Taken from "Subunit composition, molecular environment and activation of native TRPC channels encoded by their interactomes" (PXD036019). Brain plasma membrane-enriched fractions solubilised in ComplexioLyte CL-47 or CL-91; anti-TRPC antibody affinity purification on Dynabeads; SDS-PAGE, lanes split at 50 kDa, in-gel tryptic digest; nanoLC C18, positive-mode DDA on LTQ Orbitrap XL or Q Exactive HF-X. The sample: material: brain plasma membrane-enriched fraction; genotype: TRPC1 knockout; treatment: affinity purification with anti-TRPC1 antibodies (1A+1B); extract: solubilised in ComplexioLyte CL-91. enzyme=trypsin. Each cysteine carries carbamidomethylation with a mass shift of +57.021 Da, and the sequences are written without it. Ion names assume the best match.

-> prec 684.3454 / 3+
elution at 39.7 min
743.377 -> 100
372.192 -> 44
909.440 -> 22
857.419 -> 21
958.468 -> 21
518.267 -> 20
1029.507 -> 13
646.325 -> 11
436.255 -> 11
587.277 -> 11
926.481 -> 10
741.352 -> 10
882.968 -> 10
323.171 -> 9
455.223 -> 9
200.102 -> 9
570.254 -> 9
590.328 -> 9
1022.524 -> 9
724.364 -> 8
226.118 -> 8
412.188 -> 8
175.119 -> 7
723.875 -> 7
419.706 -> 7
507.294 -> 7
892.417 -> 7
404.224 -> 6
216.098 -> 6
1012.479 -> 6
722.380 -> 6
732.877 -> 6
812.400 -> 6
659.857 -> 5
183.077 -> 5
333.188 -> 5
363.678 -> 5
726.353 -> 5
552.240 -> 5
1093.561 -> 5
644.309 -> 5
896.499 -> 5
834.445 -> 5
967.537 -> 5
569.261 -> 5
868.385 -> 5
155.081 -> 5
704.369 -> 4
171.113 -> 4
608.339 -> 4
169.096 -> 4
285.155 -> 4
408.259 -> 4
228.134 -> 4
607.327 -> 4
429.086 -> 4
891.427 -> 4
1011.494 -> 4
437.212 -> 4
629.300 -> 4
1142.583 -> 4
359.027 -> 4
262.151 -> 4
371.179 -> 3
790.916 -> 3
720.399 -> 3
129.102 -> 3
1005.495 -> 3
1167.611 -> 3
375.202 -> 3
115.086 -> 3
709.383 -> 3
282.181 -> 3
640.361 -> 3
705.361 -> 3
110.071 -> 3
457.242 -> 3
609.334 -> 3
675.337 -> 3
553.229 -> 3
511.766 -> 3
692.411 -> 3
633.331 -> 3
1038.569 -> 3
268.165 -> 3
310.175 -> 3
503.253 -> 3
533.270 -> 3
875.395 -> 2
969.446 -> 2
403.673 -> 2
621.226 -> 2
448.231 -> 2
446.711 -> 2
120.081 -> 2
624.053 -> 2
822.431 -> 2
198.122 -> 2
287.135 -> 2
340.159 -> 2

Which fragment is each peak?
175.119: y1
262.151: y2
333.188: y3
404.224: y4
518.267: y5
646.325: y6
743.377: y7
857.419: y8
958.468: y9
1029.507: y10
1142.583: y11
732.877: y15++
171.113: b2
285.155: b3
587.277: b6
741.352: b8
909.440: b10
1022.524: b11
1093.561: b12
629.300: y6-NH3
726.353: y7-NH3
363.678: y7-NH3++
1011.494: y10-H2O
1012.479: y10-NH3
723.875: y15-H2O++
724.364: y15-NH3++
455.223: b5-H2O
569.261: b6-H2O
570.254: b6-NH3
891.427: b10-H2O
892.417: b10-NH3
1005.495: b11-NH3
155.081: int. PG
169.096: int. PA
198.122: int. PQ-CO
216.098: int. TN
226.118: int. PQ
282.181: int. PAL
287.135: int. ATN
323.171: int. PGPA
340.159: int. NPQ
436.255: int. PGPAL
507.294: int. PGPALA

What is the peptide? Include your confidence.
IGNSTNPGPALATNPQNAASR 99%

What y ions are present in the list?
y1, y2, y3, y4, y5, y6, y7, y8, y9, y10, y11 and y15.